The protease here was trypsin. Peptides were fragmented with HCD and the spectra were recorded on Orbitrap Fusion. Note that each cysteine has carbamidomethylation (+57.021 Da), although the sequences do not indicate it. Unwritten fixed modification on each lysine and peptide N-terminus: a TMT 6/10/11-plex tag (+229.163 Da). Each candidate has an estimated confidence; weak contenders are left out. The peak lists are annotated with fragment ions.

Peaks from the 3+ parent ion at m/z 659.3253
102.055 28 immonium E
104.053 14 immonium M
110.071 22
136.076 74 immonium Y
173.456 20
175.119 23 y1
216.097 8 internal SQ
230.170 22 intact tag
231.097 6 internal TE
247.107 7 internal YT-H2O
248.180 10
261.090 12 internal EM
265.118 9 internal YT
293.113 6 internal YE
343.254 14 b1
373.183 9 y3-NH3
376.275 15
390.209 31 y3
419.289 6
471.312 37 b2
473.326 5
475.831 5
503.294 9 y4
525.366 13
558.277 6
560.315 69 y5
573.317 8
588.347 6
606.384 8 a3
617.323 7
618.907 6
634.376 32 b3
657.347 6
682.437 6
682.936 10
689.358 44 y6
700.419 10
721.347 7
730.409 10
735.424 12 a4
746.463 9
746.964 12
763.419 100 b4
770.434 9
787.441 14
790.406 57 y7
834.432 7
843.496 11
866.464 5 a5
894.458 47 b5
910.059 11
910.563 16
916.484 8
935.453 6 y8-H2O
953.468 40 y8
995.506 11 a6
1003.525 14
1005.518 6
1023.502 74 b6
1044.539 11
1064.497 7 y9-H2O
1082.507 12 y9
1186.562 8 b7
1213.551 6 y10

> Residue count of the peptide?
It contains 14 residues.

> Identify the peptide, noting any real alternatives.
IQYEMEYTEGISQR 99%